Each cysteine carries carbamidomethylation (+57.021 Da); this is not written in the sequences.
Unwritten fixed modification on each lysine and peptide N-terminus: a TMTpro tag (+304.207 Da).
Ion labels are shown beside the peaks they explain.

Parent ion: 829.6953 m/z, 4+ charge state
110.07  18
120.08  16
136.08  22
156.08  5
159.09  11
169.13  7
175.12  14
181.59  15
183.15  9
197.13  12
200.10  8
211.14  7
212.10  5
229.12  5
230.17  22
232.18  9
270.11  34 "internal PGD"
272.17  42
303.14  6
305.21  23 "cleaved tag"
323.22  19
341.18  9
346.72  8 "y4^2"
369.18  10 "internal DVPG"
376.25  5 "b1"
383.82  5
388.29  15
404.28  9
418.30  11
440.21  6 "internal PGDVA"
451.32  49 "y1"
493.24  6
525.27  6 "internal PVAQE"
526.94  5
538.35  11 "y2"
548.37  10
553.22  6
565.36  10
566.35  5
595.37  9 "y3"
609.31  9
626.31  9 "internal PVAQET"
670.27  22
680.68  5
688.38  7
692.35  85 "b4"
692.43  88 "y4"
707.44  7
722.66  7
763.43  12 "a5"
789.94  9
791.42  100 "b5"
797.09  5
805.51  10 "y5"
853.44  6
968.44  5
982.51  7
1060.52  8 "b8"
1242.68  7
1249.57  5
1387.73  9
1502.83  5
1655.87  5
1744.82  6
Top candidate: ANSDVPGDVADDVPVAQETVQVIPGSK (0.90)
PTMs: only the fixed ones
Monoisotopic mass: 3314.7491 Da
Error: +0.9 ppm
Matched intensity: 50%
Cleavages seen: 9 of 26
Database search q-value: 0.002
Protein match: Oxysterol-binding protein-related protein 2 (Osbpl2, Q8BX94)
Residues: 339-365
Species: Mus musculus
Residues whose order the peaks leave open: N2-D4, P6-D8, V9-V22

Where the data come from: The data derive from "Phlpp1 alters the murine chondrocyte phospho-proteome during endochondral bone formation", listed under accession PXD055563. The sample comes from Mus musculus. Sample details: material: chondrocytes; extract: total protein (unenriched); fraction: 05. Digestion enzyme: trypsin. Data acquired on Orbitrap Fusion Lumos.